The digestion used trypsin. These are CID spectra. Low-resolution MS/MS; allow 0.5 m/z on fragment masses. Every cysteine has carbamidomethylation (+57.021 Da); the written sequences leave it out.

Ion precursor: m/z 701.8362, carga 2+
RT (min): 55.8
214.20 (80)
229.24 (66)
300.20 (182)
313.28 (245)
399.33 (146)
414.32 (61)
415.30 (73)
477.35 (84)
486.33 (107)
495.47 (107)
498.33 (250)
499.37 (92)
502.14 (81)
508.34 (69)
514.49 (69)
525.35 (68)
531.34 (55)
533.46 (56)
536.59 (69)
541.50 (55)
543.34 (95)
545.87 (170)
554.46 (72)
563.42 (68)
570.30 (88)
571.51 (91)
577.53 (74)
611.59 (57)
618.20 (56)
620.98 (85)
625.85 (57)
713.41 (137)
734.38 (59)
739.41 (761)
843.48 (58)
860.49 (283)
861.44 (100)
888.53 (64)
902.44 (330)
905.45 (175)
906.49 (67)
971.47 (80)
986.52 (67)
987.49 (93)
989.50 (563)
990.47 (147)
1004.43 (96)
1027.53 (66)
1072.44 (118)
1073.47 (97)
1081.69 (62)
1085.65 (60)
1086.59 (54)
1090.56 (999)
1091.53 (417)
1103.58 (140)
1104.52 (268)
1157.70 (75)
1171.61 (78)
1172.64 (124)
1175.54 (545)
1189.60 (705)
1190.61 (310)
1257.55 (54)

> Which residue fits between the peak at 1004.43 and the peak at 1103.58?
The match is valine (V): gap 99.15, residue mass 99.07.

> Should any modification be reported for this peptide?
Yes, the following: oxidation on M6.

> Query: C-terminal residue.
The residue is serine (S).

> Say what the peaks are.
300.20 y3 +HGS; 399.33 y4 +V; 498.33 y5 +V; 713.41 y7 +NT; 860.49 y8 +M(+15.99); 989.50 y9 +E; 495.47 y9++; 1090.56 y10 +T; 545.87 y10++; 1189.60 y11 +V; 214.20 b2 +NV; 313.28 b3 +V; 414.32 b4 +T; 543.34 b5 +E; 905.45 b8 +M(+15.99)NT; 1004.43 b9 +V; 1103.58 b10 +V; 620.98 b11++ +H; 843.48 y8-NH3; 971.47 y9-H2O; 486.33 y9-H2O++; 1072.44 y10-H2O; 1171.61 y11-H2O; 1172.64 y11-NH3; 525.35 b5-H2O; 888.53 b8-NH3; 986.52 b9-H2O; 987.49 b9-NH3; 1085.65 b10-H2O; 499.37 y5 isotope; 861.44 y8 isotope; 906.49 b8 isotope; 990.47 y9 isotope; 1073.47 y10-H2O isotope; 1091.53 y10 isotope; 1190.61 y11 isotope

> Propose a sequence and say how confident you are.
- NVVTEM(+15.99)NTVVHGS - 0.99

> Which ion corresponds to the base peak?
The signal at m/z 1090.56 corresponds to y10, namely the last 10 residues (TEMNTVVHGS), charge 1+.

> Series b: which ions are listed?
b2, b3, b4, b5, b8, b9, b10 and b11.